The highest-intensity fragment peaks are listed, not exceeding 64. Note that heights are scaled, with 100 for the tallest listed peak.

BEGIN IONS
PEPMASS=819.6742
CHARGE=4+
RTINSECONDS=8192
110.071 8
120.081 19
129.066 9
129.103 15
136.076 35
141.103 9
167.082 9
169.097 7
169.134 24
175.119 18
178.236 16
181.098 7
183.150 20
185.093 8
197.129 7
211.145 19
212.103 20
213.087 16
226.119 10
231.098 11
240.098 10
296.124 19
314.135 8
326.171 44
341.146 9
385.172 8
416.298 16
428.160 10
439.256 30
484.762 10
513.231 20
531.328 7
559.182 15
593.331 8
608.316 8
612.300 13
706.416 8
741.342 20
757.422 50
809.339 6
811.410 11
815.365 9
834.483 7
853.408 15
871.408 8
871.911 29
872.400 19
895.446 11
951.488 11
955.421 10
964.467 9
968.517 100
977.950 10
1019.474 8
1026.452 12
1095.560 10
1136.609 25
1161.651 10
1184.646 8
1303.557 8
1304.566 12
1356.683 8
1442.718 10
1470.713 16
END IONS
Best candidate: [+57.0215]-APSAEVEMTAYVILAHVTAQPAPNPEDLKR
Certainty: 0.35
Fragment annotation:
110.071 → immonium H
129.066 → b1
136.076 → immonium Y
175.119 → y1
226.119 → b2
341.146 → int NPE
385.172 → int PSAE
416.298 → y3
484.762 → y8(2+)
513.231 → b5
531.328 → y4
612.300 → b6
741.342 → b7
757.422 → y6
951.488 → y8-17
955.421 → b9-18
968.517 → y8
1026.452 → b10-18
1136.609 → y10

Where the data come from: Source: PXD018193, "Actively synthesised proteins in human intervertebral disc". The sample is from Homo sapiens. The sample: material: nucleus pulposus; clinical group: adolescent idiopathic scoliosis (young, non-degenerated); treatment: ex vivo explant culture with heavy arginine and lysine in hypoxia (1% oxygen); time: 7 days; medium: arginine- and lysine-free alpha-MEM with 10% dialysed FBS, Arg6 and Lys4. Cleavage enzyme: trypsin. Fragment spectra were generated by HCD and measured on Orbitrap Fusion Lumos.